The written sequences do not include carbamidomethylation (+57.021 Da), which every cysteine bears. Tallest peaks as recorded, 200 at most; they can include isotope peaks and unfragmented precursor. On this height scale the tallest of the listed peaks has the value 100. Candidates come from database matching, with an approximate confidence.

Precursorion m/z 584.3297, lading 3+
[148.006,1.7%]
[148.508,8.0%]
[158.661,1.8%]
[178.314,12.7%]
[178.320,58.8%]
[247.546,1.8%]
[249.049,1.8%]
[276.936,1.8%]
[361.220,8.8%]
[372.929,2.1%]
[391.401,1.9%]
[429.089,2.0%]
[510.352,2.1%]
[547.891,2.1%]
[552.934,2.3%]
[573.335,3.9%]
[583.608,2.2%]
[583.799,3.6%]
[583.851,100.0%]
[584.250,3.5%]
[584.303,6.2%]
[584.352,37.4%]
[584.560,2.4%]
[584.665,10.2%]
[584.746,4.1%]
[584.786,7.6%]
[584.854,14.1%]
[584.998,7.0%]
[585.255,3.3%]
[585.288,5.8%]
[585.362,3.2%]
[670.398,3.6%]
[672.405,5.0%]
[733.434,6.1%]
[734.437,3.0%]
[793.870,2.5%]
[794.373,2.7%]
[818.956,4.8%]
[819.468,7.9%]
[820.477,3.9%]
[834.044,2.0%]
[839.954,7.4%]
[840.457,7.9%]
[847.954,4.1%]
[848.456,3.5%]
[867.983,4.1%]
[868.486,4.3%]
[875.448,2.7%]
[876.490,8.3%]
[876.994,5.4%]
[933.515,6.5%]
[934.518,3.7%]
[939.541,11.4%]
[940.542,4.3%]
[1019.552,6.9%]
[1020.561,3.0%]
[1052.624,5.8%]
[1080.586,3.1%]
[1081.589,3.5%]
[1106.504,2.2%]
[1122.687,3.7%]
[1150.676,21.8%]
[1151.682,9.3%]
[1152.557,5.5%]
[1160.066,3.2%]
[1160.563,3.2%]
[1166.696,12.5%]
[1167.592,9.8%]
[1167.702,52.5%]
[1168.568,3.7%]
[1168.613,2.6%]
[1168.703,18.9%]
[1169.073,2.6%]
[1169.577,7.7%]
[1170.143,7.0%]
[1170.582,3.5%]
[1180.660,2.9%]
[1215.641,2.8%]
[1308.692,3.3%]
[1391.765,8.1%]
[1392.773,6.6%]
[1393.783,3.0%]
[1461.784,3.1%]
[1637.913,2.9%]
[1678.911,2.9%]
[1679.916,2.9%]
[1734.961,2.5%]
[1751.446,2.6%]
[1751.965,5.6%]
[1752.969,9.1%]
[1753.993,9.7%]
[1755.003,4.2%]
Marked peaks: 573.335 -> z5, 672.405 -> z6 +V, 819.468 -> z7 +F, 1019.552 -> z9 +AE, 1391.765 -> z12 +FPK, 361.220 -> c3 +SQK, 733.434 -> c6 +FPK, 933.515 -> c8 +AE, 1080.586 -> c9 +F, 1308.692 -> c11 +VE, 818.956 -> c14^2+ +VTK, 820.477 -> z7+H, 1020.561 -> z9+H, 1392.773 -> z12+H, 734.437 -> c6 iso1, 934.518 -> c8 iso1, 1081.589 -> c9 iso1, 1393.783 -> z12+H iso1
Likeliest peptide: SQKFPKAEFVEVTKL [almost certain]
PTMs: none
Mass error: +0.4 ppm
Intensity explained: 13%
Bonds covered: 7 of 14
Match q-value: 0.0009
Protein match: Albumin (ALB, P02769)
Position in protein: 243-257

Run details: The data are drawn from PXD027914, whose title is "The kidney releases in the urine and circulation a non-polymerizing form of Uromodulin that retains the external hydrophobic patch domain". The sample was taken from Homo sapiens. Experimental condition: method: Orbitrap Fusion Lumos, chymotrypsin digest, EThcD. Digestion enzyme: chymotrypsin. Note that fragmentation was by EThcD.